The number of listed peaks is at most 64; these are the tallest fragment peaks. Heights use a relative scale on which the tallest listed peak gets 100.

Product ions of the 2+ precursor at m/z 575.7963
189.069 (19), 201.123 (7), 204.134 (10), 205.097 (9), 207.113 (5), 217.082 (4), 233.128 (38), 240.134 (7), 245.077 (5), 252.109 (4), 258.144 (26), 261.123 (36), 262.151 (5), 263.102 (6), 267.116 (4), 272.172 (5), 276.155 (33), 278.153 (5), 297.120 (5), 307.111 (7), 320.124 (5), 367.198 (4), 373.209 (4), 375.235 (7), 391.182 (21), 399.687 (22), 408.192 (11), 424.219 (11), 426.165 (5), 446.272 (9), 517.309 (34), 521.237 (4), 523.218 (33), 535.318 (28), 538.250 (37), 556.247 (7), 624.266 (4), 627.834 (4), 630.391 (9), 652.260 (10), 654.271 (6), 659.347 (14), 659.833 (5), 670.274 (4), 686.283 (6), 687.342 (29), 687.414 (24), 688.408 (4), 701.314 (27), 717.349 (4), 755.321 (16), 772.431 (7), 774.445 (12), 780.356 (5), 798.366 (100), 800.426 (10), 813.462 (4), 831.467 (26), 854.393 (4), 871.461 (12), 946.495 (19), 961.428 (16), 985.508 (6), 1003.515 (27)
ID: FGDGSGIAALSR (prob. 0.99)
Mass error: +0.2 ppm; Explained intensity: 26%; Bonds covered: 10 of 11; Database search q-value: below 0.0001; Organism: Chlorobaculum tepidum
Peak labels: b(2) = 205.097; internal-SGI-H2O = 240.134; internal-SGI = 258.144; y(2) = 262.151; b(3) = 320.124; y(3) = 375.235; y(4) = 446.272; y(5) = 517.309; y(6) = 630.391; y(7) = 687.414; y(8) = 774.445; y(9)-H2O = 813.462; y(9) = 831.467; y(10) = 946.495; y(11)-H2O = 985.508; y(11) = 1003.515
Looks chimeric with: GMYPYFDEK, 2+, precursor 575.25. Ions: b(2) = 189.069; y(2) = 276.155; y(3) = 391.182; y(4) = 538.250; y(5) = 701.314; y(6) = 798.366; y(7) = 961.428

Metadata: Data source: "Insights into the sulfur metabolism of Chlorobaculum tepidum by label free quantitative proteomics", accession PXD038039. Sample species: Chlorobaculum tepidum TLS. Sample conditions: material: whole cell lysate; time: 20 hours post incubation. Digested with trypsin. Fragmentation = HCD.